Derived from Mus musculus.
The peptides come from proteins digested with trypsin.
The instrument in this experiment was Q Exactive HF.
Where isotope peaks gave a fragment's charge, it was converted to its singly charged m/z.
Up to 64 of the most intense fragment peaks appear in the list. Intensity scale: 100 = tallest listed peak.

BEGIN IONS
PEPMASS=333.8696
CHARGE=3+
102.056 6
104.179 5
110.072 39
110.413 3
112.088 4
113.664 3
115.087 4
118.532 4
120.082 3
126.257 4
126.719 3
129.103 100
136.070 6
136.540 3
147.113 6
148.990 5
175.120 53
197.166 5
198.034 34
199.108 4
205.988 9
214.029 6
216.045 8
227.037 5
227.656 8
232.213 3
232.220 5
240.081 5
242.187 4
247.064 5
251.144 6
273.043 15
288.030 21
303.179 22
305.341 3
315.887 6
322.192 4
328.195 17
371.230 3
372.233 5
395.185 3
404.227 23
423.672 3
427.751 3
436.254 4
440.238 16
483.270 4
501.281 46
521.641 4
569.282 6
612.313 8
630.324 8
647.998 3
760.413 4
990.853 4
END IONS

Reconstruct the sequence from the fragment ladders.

The precursor at m/z 333.8696, charge 3+, has a neutral mass of 998.587 Da.

y series, C-terminal end first, starting from the mass of water plus a proton (19.018):
y1 175.120: +156.102 = R
y2 303.179: +128.059 = Q
y3 404.227: +101.048 = T
y4 501.281: +97.054 = P
y5 630.324: +129.043 = E
From the last y ion to the whole peptide (MH+): 369.27 = an unassigned stretch

So far the sequence reads [369.27 Da]EPTQR, with masses in place of the unread parts.

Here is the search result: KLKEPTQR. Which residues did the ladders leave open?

Gap 369.27 -> KLK (369.274)
Its calculated mass is 998.587 Da, and the precursor gives 998.587.

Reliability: very strong, 99%
Assignments:
102.056  E immonium
112.088  R-NH3 immonium
175.120  y1
242.187  b2
251.144  y4++
303.179  y2
328.195  p-NH3+++
371.230  LKE internal
404.227  y3
436.254  y7++
483.270  y4-H2O
501.281  y4
612.313  y5-H2O
630.324  y5